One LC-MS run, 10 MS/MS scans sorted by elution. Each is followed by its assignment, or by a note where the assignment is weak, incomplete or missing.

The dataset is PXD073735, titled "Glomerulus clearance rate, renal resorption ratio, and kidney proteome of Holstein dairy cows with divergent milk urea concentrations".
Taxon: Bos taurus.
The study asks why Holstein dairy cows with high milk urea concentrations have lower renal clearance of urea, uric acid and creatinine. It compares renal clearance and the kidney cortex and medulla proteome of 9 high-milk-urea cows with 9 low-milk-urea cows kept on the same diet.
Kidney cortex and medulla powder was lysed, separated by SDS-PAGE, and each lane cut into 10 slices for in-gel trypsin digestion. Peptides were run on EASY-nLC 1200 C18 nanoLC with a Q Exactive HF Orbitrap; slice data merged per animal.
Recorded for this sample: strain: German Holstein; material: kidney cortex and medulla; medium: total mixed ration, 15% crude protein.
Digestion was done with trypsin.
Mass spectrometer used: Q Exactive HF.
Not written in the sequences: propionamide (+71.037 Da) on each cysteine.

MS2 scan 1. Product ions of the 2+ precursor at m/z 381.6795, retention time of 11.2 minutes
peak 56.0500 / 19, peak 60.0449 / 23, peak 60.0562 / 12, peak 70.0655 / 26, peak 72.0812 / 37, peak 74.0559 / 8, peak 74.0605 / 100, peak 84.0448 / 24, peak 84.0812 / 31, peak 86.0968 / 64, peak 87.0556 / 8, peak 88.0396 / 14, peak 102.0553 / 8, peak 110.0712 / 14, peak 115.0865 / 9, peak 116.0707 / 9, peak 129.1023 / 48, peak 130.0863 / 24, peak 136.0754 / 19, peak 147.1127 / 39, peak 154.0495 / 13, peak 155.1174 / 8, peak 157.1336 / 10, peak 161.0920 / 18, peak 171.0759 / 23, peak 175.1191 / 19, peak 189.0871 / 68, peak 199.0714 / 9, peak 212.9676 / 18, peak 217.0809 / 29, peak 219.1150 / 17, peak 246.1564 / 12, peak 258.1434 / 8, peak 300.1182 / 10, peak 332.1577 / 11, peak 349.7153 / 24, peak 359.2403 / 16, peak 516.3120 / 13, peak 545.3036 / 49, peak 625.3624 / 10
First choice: unknown

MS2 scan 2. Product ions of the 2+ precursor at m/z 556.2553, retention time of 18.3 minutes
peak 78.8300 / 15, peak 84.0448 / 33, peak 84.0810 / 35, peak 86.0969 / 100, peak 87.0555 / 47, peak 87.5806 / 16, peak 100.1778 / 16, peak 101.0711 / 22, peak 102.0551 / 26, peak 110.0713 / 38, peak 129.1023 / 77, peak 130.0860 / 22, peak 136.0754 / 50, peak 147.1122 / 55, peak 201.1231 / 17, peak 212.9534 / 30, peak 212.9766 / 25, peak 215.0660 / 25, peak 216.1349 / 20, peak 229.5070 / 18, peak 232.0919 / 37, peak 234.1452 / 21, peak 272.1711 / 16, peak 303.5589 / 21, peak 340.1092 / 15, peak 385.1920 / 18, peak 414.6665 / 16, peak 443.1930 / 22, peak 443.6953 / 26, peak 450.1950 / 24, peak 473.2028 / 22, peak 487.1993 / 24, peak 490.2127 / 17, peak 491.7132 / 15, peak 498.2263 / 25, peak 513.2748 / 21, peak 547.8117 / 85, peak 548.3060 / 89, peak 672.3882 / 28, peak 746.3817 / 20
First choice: no confident match

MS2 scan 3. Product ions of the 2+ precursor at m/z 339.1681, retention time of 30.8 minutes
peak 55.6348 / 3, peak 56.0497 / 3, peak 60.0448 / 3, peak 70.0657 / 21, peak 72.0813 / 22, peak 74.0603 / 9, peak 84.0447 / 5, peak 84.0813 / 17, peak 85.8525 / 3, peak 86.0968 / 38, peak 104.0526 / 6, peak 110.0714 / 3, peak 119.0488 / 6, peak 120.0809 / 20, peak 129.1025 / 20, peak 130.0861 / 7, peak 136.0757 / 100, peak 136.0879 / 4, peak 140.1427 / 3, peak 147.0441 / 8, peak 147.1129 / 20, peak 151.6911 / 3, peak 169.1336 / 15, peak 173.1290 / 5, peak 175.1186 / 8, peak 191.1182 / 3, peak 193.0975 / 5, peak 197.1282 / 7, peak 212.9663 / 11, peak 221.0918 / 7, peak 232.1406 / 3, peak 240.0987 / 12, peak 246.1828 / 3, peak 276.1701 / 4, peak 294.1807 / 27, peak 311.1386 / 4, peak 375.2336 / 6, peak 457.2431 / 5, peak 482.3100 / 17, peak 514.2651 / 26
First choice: not identified

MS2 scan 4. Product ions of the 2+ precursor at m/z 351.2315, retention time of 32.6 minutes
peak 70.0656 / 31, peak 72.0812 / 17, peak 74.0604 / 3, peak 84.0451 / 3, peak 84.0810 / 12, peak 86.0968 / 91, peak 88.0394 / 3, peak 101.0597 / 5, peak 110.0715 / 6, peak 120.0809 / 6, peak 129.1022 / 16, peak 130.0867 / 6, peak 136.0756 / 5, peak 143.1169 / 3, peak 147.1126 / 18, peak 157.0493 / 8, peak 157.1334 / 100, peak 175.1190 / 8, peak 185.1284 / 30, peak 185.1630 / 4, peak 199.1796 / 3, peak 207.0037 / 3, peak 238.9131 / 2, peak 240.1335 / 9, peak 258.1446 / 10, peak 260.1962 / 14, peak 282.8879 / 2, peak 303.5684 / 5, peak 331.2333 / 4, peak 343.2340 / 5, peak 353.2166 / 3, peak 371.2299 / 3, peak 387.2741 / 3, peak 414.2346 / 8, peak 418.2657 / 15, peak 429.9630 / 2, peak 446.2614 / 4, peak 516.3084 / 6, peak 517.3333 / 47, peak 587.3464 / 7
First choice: AIVSALK
Confidence: 0.80
Not ruled out: none close
Matched peaks: 72.0812 immonium V, 84.0810 immonium K-NH3, 86.0968 immonium L/I, 129.1022 y1-H2O, 130.0867 y1-NH3, 147.1126 y1, 157.1334 a2, 185.1284 b2, 240.1335 internal VSA-H2O, 258.1446 internal VSA, 260.1962 y2, 331.2333 y3, 343.2340 a4, 353.2166 b4-H2O, 371.2299 b4, 418.2657 y4, 517.3333 y5

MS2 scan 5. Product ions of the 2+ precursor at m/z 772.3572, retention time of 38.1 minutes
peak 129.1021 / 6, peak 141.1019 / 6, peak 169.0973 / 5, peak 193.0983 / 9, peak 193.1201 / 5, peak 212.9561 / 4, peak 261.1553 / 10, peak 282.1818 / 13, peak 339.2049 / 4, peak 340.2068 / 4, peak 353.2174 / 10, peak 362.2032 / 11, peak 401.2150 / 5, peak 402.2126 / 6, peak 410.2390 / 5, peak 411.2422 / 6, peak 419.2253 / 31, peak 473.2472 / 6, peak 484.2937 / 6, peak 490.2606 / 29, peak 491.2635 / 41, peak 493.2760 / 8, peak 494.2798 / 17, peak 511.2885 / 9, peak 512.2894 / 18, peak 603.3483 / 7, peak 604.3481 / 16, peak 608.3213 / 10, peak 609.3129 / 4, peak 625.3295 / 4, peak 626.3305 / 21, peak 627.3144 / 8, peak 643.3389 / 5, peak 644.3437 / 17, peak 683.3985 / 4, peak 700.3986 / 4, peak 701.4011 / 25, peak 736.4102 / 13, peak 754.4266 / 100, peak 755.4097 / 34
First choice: no reliable match

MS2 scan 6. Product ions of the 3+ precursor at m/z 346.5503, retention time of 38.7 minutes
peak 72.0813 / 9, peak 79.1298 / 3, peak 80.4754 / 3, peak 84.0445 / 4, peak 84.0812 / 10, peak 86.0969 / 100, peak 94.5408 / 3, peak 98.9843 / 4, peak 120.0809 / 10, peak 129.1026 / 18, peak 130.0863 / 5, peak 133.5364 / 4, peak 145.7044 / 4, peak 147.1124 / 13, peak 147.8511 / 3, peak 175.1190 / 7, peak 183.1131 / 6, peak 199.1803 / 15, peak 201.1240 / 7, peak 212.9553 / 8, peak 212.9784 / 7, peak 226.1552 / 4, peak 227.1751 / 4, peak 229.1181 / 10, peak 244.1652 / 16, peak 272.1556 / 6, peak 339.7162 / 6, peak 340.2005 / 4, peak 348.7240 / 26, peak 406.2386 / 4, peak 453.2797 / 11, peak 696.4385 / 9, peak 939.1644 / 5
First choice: LLDPNKIPK
Confidence: 0.80
Not ruled out: none close
Matched peaks: 84.0812 immonium K-NH3, 86.0969 immonium L/I, 129.1026 y1-H2O, 130.0863 y1-NH3, 147.1124 y1, 199.1803 a2, 201.1240 internal LD-CO, 226.1552 y2-H2O, 227.1751 b2, 229.1181 internal LD, 244.1652 y2, 348.7240 y6++, 406.2386 y7++, 453.2797 internal PNKI, 696.4385 y6

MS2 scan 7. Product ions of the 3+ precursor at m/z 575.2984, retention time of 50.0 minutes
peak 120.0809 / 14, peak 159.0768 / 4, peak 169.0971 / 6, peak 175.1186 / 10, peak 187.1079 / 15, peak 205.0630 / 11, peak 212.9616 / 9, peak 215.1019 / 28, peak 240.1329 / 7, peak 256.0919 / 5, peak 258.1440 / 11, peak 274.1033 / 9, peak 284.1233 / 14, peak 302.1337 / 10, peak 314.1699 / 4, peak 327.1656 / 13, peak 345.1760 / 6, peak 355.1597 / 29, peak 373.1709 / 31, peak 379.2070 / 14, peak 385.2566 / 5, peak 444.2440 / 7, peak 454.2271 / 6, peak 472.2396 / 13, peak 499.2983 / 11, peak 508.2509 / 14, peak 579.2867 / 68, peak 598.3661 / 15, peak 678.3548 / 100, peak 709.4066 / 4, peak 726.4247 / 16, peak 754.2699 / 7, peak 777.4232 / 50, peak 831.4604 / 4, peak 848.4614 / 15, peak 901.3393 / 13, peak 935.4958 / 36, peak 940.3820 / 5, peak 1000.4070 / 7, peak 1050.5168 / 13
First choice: no reliable match
Some peaks fit a peptide that may have been co-isolated: GQNHSDDFVQVNPLR, 3+, precursor 575.95. Ions: 175.1186 y1, 385.2566 y3, 499.2983 y4, 598.3661 y5, 726.4247 y6, 754.2699 b7, 901.3393 b8, 1000.4070 b9

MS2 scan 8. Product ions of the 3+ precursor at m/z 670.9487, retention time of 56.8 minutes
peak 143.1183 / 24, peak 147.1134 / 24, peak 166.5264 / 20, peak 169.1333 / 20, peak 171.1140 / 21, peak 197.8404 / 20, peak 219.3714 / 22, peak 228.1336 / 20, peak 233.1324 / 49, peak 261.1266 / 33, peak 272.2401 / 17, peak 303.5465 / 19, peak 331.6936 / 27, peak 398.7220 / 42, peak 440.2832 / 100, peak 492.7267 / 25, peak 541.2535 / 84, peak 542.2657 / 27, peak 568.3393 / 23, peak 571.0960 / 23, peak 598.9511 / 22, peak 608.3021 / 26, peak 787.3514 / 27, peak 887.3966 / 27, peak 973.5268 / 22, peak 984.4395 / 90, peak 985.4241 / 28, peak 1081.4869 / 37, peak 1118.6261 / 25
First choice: unidentified

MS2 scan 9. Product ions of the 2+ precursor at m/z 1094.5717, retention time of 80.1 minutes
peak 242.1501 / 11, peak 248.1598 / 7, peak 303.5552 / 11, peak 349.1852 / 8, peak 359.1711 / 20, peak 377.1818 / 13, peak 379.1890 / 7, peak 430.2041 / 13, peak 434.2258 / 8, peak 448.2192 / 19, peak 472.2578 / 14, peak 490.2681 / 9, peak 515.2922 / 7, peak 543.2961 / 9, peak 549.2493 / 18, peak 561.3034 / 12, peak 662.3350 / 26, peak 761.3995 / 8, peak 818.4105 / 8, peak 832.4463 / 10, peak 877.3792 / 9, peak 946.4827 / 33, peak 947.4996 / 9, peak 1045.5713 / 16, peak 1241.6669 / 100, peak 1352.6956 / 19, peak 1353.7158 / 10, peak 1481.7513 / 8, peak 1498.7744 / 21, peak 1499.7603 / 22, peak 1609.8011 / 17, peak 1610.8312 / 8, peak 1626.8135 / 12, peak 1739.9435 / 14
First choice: unassigned

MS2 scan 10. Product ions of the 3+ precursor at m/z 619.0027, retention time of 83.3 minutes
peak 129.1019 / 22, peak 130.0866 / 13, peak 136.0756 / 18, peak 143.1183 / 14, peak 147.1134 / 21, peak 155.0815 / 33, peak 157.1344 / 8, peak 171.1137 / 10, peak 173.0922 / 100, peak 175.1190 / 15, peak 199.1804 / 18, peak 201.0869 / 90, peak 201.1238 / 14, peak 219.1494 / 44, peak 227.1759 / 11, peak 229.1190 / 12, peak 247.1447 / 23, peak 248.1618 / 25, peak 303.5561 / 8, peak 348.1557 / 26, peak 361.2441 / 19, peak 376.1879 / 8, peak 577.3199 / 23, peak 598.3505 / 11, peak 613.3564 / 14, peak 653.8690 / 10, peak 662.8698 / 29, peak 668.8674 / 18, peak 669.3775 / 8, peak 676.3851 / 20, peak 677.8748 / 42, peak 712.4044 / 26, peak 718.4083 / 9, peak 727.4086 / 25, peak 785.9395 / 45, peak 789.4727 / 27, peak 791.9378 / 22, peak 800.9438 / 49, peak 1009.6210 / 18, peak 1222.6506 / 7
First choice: no peptide assigned